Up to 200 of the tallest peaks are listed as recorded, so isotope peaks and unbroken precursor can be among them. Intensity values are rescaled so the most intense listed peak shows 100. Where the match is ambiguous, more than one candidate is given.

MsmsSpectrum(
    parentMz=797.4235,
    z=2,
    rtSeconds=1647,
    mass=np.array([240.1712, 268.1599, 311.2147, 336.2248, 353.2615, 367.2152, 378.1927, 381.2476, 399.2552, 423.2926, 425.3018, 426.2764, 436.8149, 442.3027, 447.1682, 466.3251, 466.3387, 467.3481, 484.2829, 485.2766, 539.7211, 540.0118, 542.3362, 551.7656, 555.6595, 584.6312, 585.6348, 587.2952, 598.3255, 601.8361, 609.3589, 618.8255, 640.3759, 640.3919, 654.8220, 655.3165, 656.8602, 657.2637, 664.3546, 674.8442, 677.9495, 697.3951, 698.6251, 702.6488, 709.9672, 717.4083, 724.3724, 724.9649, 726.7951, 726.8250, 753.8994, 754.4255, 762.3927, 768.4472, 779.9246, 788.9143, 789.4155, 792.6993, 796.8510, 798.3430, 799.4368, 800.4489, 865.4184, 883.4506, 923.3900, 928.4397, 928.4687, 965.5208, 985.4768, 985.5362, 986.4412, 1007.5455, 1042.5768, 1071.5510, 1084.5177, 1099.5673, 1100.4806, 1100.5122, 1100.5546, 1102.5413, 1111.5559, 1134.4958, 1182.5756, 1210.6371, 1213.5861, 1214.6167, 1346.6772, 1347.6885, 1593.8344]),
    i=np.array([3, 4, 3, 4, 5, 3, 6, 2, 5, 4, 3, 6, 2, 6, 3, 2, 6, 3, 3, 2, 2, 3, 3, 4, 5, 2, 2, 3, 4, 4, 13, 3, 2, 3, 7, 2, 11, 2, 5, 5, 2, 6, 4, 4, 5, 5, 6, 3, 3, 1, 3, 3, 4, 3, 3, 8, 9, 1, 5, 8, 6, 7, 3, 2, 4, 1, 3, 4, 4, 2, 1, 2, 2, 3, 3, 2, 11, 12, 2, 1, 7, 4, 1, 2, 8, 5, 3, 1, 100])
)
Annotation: y4 = 484.2829 | y6 +GV = 640.3759 | y7 +Q = 768.4472 | y8 +C[Carbamidomethyl] = 928.4687 | y9 +G = 985.4768 | y10 +D = 1100.5122 | y11 +L = 1213.5861 | b3 +APV = 268.1599 | b4 +L = 381.2476 | b6 +LD = 609.3589 | b13 = 1346.6772 | b14++ +T = 724.3724 | y3-H2O = 367.2152 | a3 = 240.1712 | precursor-NH3++ = 788.9143 | precursor = 1593.8344 | precursor-NH3++ iso1 = 789.4155 | b13 iso1 = 1347.6885
Call: APVLLDGC[Carbamidomethyl]QGVVHTK
Assignment confidence: high, 99%
Calculated monoisotopic mass: 1592.8345 Da
Explained intensity: 41%
From protein: Cysteine desulfurase (CCNA_01936, A0A0H3CAQ0)
Taxon: Caulobacter vibrioides
Neutral mass: 1592.832 Da
Specificity: one end was not made by the enzyme
Stretches of unproven order: A1-V3, G10-V11, V12-H13

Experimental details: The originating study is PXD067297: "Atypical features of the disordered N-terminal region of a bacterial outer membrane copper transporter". The specimen is from Caulobacter vibrioides NA1000. Sample details: strain: NA1000; medium: PYE. Enzyme: trypsin. Spectra were acquired on timsTOF Pro.